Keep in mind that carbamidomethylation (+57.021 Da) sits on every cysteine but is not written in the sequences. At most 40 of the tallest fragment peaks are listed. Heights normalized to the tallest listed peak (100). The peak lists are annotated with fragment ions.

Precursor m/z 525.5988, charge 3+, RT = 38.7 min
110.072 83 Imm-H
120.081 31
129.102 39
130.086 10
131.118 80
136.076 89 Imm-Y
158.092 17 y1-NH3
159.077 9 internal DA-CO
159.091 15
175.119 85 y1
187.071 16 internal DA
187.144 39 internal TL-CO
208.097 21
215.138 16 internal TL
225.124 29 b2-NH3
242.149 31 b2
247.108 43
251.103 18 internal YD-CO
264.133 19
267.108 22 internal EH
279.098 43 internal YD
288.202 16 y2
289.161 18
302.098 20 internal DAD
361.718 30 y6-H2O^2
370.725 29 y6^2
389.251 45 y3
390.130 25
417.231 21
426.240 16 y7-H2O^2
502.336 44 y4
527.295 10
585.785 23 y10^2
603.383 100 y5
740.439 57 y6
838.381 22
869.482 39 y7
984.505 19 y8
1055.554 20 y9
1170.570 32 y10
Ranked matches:
#1 IQYDADEHTLTIR	99%
Formula: C68H107N19O24; Precursor mass error: +0.6 ppm; Share of listed intensity explained: 74%; Bond coverage: 11 of 12; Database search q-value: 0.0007; Protein: Heat shock protein 90 (PTTT1_LOCUS36965, A0A8J9SS28); Protein's organism: Phaeodactylum tricornutum; Residues the ladder does not order: I1-Q2

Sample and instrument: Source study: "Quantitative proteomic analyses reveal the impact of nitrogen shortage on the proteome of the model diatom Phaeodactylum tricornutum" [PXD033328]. Species of origin: Phaeodactylum tricornutum. The sample: strain: Pt1 CCMP2561; material: cells; time: 7 days. Peptides were generated by digestion with trypsin. Fragmentation by HCD; spectra measured on Q Exactive HF.